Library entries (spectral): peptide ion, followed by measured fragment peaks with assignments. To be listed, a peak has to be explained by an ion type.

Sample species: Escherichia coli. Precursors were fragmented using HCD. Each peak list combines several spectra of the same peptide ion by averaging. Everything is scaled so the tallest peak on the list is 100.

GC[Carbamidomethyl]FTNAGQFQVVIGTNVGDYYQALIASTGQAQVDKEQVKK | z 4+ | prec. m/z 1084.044
moz 466.175; intensity 12; label b4
moz 634.230; intensity 17; label b6-NH3
moz 651.255; intensity 20; label b6
moz 759.476; intensity 20; label y6
moz 808.932; intensity 15; label y15^2
moz 865.476; intensity 13; label y16^2
moz 922.018; intensity 14; label y17^2
moz 957.538; intensity 22; label y18^2
moz 1021.565; intensity 17; label y19^2
moz 1103.101; intensity 21; label y20^2
moz 1111.462; intensity 17; label b10
moz 1184.633; intensity 25; label y21^2
moz 1193.509; intensity 16; label b11-NH3
moz 1210.532; intensity 24; label b11
moz 1242.141; intensity 15; label y22^2
moz 1261.656; intensity 12; label y23-H2O^2
moz 1262.134; intensity 11; label y23-NH3^2
moz 1270.649; intensity 100; label y23^2
moz 1292.581; intensity 13; label b12-NH3
moz 1320.187; intensity 24; label y24^2
moz 1357.735; intensity 13; label y12
moz 1377.212; intensity 18; label y25^2
moz 1447.228; intensity 14; label y27-H2O^2
moz 1447.719; intensity 31; label y27-NH3^2
moz 1456.232; intensity 50; label y27^2
moz 1504.266; intensity 19; label y28-NH3^2
moz 1512.774; intensity 27; label y28^2
moz 1545.820; intensity 23; label y14
moz 1553.788; intensity 13; label y29-NH3^2
moz 1562.308; intensity 13; label y29^2
moz 1616.865; intensity 33; label y15
moz 1729.938; intensity 14; label y16
How sure: 0.99